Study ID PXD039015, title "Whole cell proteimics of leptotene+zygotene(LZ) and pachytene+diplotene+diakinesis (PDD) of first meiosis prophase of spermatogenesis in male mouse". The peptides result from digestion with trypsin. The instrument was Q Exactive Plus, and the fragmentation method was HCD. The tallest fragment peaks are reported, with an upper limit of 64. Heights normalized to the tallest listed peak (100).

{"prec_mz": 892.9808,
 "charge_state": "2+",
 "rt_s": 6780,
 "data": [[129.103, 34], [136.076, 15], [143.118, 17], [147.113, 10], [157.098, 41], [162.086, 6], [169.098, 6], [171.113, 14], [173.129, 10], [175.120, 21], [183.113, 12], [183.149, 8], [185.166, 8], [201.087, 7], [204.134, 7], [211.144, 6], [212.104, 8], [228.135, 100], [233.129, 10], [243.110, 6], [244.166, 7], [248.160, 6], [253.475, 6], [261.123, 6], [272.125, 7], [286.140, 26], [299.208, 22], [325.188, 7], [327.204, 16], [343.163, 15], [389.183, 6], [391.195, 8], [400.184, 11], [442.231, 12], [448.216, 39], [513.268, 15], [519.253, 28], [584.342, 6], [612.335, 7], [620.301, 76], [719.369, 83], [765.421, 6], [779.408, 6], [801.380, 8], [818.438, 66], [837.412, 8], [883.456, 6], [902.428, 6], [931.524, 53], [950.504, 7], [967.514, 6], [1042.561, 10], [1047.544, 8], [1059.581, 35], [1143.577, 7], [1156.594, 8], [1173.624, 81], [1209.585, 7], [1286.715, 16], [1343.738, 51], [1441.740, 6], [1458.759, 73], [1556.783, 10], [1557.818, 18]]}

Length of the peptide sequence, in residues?
It has 18 residues.

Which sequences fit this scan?
GVAVDGLNQLVVTAGSER
Probability correct: 0.99

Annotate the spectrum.
228.135 = b3+ | 719.369 = y7+ | 1173.624 = y11+ | 620.301 = y6+ | 1458.759 = y14+ | 818.438 = y8+ | 931.524 = y9+ | 1343.738 = y13+ | 157.098 = b2+ | 448.216 = y4+ | 1059.581 = y10+ | 129.103 = a2+ | 519.253 = y5+ | 286.140 = int AVD | 299.208 = a4+ | 175.120 = y1+ | 1557.818 = y15+ | 143.118 = int VA-CO | 1286.715 = y12+ | 327.204 = b4+ | 343.163 = int AVDG | 171.113 = int VA | 442.231 = b5+ | 400.184 = int DGLN | 1042.561 = y10-NH3+ | 1156.594 = y11-NH3+ | 837.412 = b9-NH3+ | 391.195 = y3+ | 272.125 = int VDG | 950.504 = b10-NH3+ | 612.335 = b7+ | 1441.740 = y14-NH3+ | 584.342 = a7+ | 967.514 = b10+ | 243.110 = int NQ

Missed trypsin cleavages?
Missed cleavages: none.

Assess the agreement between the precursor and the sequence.
+2.4 ppm, based on a calculated m/z of 892.9787.

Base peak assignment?
The peak at m/z 228.135 comes from b3+, that is, the first 3 residues (GVA), charge 1+.

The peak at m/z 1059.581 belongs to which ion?
The ion at m/z 1059.581 is y10+, corresponding to the last 10 residues (QLVVTAGSER), charge 1+.